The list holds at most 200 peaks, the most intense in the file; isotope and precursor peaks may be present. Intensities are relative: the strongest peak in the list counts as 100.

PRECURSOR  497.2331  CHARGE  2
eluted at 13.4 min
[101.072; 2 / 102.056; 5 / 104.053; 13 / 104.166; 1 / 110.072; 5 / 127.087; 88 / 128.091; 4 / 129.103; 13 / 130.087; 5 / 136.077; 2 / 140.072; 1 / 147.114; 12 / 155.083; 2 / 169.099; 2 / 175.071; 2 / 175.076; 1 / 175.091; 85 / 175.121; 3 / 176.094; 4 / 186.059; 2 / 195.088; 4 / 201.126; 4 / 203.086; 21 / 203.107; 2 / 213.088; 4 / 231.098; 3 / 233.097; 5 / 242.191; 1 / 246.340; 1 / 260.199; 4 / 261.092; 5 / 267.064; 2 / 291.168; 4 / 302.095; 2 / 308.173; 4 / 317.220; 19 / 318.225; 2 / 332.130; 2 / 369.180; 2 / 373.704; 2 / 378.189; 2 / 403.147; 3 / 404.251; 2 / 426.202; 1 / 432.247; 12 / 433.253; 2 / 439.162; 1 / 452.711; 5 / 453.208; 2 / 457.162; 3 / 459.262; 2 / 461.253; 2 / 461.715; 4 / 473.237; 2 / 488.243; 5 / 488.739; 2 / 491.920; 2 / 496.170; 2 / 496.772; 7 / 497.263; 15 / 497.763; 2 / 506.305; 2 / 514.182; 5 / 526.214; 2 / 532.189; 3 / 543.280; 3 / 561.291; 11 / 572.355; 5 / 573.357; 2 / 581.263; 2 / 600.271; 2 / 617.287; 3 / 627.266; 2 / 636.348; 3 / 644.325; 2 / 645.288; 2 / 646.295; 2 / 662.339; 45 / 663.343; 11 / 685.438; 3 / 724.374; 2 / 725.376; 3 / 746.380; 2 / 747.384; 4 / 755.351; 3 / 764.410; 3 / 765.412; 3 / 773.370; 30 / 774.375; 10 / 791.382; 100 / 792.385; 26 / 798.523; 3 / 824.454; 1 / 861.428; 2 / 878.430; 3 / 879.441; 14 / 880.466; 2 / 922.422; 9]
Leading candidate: AMETEDGLK, probability 99%
Mods: none | Calculated mass: 992.4485 Da | Bonds covered: 8 of 8 | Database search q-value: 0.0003 | Precursor neutral mass: 992.452 Da | Order taken from the database: none
Matched peaks: Imm-E = 102.06 | Imm-M = 104.05 | y1-H2O = 129.10 | y1-NH3 = 130.09 | y1 = 147.11 | a2 = 175.09 | a2 13C = 176.09 | b2 = 203.09 | int(ET-H2O) = 213.09 | int(ET) = 231.10 | int(ME-CO) = 233.10 | y2 = 260.20 | int(ME) = 261.09 | y3 = 317.22 | y3 13C = 318.23 | b3 = 332.13 | int(TEDG) = 403.15 | y4 = 432.25 | y4 13C = 433.25 | y8-H2O(2+) = 452.71 | y8(2+) = 461.72 | y5-H2O = 543.28 | y5 = 561.29 | y6-H2O = 644.33 | y6 = 662.34 | y6 13C = 663.34 | y7-H2O = 773.37 | y7-H2O 13C = 774.38 | y7 = 791.38 | y7 13C = 792.39 | y8 = 922.42

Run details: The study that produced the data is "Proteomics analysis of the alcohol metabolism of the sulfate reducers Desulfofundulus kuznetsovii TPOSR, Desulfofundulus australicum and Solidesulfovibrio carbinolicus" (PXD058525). Proteins were subjected to digestion with trypsin. MS2 spectra: HCD, acquired on Orbitrap Exploris 480.